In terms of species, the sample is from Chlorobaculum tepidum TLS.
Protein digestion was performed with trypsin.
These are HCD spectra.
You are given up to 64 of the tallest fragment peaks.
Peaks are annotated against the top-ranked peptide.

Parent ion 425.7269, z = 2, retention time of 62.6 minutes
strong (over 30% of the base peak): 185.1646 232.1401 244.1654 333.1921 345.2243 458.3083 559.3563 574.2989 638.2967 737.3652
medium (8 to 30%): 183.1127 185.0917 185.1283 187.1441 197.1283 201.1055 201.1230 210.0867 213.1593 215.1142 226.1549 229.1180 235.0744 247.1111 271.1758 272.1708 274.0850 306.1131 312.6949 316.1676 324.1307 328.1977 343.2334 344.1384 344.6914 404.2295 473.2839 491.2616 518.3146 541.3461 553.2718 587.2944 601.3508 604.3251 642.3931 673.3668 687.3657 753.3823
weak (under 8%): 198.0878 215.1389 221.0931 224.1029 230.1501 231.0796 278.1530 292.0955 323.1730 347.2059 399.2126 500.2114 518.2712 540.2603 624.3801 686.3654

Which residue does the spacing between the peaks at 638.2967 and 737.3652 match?
The residue mass of valine (V) is 99.0684, which matches the gap of 99.0685.

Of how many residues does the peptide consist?
7 residues.

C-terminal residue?
Lysine, i.e. K.

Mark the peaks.
a2 = 185.16 | b2 = 213.16 | internal-M(ox)SA = 306.11 | y2-NH3 = 316.17 | y2 = 333.19 | y3 = 404.23 | y4 = 491.26 | y5-CH4SO = 574.30 | y5 = 638.30 | y6-CH4SO = 673.37 | y6 = 737.37

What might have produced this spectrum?
1. IVM(ox)SAWK, probability 90%

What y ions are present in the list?
y2, y3, y4, y5 and y6.

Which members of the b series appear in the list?
b2.

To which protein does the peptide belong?
Vitamin B12-dependent ribonucleotide reductase (CT0578, Q8KEV4), residues 393 to 399.

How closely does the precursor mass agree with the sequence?
Calculated m/z 425.7282 implies an error of -3.1 ppm.